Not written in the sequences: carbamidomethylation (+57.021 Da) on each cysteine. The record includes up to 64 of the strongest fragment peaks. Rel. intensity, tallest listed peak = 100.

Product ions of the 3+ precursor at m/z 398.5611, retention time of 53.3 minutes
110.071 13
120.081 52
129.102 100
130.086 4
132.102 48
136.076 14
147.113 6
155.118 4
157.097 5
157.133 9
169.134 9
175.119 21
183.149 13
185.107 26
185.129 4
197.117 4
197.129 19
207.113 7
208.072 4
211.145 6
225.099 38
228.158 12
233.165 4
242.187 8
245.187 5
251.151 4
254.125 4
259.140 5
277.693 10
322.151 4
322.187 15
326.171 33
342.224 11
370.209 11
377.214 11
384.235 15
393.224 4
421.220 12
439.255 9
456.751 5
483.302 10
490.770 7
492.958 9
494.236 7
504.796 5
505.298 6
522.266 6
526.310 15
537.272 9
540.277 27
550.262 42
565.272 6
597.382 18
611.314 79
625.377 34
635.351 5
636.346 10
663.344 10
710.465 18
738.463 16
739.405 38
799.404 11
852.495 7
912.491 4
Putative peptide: LAPLYGEFKR 0.90
Modified residues: none
Elemental formula: C57H88N14O14
Monoisotopic mass: 1192.6604 Da
Bond coverage: 5 of 9
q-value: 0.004
Neutral mass: 1192.661 Da
Stretches of unproven order: L1-A2, G6-K9
Annotated peaks:
- immonium F, 120.081
- immonium Y, 136.076
- a2, 157.133
- y1, 175.119
- b2, 185.129
- y7++, 456.751
- y5, 636.346
- y6, 799.404
- y7, 912.491
Probable co-eluting peptide: INRVVGVIKAYTTR, 4+, precursor 398.24. Ions: y3 377.214, b3 384.235, b4 483.302, y4 540.277, y5 611.314, b7 738.463, y6 739.405, y7 852.495

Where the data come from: The peptides result from digestion with trypsin. Mass spectrometer Orbitrap Exploris 480, fragmentation HCD.